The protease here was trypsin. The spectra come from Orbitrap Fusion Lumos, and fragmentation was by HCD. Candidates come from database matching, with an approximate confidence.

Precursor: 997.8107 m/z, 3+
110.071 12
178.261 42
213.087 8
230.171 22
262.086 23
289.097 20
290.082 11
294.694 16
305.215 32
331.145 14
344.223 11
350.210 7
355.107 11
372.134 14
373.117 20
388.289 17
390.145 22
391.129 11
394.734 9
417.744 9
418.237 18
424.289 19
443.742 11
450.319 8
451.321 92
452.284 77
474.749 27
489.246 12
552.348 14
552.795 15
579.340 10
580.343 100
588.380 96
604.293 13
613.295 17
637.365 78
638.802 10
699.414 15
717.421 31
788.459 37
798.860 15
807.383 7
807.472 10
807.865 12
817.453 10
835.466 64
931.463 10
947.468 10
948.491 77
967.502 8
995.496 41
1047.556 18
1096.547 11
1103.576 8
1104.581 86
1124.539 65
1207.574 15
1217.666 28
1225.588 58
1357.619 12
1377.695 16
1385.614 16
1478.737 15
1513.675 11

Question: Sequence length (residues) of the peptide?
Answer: The peptide is 20 residues long.

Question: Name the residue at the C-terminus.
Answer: K (lysine).

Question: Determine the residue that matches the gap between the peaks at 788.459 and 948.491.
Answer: Gap: 160.032 | Match: cysteine (C) with carbamidomethylation | Residue mass: 160.031

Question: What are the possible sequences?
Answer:
- [+304.2071]-FQGPTC[+57.0215]ETC[+57.0215]QTC[+57.0215]LGVC[+57.0215]AEHK[+304.2071] (confidence 0.99)

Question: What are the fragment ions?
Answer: y1 451.321, y2 588.380, y2++ 294.694, y3 717.421, y4 788.459, y4++ 394.734, y5 948.491, y5++ 474.749, y6 1047.556, y7 1104.581, y7++ 552.795, y8 1217.666, y9 1377.695, y10 1478.737, b1 452.284, b2 580.343, b3 637.365, b5 835.466, b6 995.496, b7 1124.539, b8 1225.588, b9 1385.614, b10 1513.675, y3-H2O 699.414, y3-H2O++ 350.210, y5-NH3 931.463, b5-H2O 817.453, b8-H2O 1207.574, a1 424.289, a2 552.348, a5 807.472, a6 967.502, a7 1096.547, a9 1357.619, internal TC[+57.0215] 262.086, internal C[+57.0215]Q 289.097, internal C[+57.0215]E 290.082, internal C[+57.0215]LG 331.145, internal TC[+57.0215]Q-H2O 372.134, internal TC[+57.0215]E-H2O 373.117, internal TC[+57.0215]Q 390.145, internal TC[+57.0215]E 391.129, imm(H) 110.071, cleaved tag 305.215

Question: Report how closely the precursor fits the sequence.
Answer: m/z (calc) = 997.8074; error = +3.3 ppm.

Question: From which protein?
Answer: Integrin beta-1 (Itgb1, P09055), residues 625 to 644.